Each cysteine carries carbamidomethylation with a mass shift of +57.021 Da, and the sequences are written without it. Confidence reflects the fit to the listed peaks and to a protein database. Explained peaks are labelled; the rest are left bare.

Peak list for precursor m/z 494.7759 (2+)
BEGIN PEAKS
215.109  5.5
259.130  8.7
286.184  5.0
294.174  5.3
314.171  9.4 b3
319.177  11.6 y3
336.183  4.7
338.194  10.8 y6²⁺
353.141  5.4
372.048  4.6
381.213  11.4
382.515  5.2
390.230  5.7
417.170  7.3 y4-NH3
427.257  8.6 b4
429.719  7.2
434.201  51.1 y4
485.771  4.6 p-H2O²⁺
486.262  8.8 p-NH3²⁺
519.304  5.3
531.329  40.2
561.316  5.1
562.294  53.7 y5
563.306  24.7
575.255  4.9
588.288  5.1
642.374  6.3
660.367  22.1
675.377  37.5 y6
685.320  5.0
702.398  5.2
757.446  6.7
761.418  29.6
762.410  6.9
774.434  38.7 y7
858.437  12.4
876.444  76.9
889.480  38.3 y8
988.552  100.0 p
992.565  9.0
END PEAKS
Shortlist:
- VDVLKDSGR, probability 99%
PTMs: none | Theoretical neutral mass: 987.5349 Da | Precursor error: +2.4 ppm | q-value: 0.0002 | Protein: Apolipoprotein A-I (APOA1, P02647) | Residues: 43-51 | Taxon: Homo sapiens | Observed mass: 987.537 Da | Peptide ends: one end was not made by the enzyme | Residues the ladder does not order: S7-R9

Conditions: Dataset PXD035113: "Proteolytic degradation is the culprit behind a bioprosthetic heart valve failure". The sample derives from Homo sapiens. The protease here was trypsin. MS used: maXis.